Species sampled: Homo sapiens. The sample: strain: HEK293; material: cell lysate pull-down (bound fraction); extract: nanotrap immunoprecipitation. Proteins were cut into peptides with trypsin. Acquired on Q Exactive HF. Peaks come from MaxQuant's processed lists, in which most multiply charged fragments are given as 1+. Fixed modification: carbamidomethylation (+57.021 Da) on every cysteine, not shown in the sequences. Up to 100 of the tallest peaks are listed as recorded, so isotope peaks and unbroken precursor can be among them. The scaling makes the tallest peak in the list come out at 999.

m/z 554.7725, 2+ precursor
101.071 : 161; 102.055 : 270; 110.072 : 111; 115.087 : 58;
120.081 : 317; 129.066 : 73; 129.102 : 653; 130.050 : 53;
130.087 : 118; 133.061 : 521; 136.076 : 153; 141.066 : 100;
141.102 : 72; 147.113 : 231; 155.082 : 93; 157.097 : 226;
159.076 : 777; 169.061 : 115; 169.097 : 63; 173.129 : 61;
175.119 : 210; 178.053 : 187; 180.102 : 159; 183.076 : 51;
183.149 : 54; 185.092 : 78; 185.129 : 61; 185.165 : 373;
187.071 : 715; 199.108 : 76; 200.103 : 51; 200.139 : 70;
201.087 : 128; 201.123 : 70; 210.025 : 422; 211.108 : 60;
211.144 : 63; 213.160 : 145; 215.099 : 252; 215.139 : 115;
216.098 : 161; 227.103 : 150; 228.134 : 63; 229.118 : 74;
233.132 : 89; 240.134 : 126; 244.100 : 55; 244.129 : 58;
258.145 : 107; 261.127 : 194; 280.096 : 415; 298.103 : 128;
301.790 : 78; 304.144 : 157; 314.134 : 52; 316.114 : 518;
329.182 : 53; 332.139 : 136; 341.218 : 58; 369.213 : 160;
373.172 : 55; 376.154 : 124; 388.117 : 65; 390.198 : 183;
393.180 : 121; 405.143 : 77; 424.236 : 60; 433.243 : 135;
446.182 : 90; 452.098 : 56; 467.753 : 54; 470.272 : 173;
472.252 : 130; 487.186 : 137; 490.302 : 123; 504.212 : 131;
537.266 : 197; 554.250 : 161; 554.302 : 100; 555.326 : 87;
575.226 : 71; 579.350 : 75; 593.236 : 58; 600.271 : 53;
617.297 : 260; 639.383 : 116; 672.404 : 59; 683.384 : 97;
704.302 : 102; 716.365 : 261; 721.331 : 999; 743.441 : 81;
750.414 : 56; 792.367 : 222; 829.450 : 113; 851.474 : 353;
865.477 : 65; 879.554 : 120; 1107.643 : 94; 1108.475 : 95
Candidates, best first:
1. LVQM(ox)EVLM(ox)N (confidence 99%)
Chemical formula: C46H81N11O16S2
Theoretical neutral mass: 1107.5304 Da
Precursor mass error: +0.0 ppm
Explained intensity: 19%
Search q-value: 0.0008
Protein: Nuclear pore complex protein Nup93 (NUP93, Q8N1F7)
Location: 811-819
Organism: Homo sapiens
Explained peaks: 133.061 is y1; 280.096 is y2; 393.180 is y3; 213.160 is b2; 341.218 is b3; 617.297 is b5; 716.365 is b6; 829.450 is b7; 216.098 is y2-CH4SO; 329.182 is y3-CH4SO; 376.154 is y3-NH3; 600.271 is b5-NH3; 185.165 is a2; 101.071 is Q immonium; 102.055 is E immonium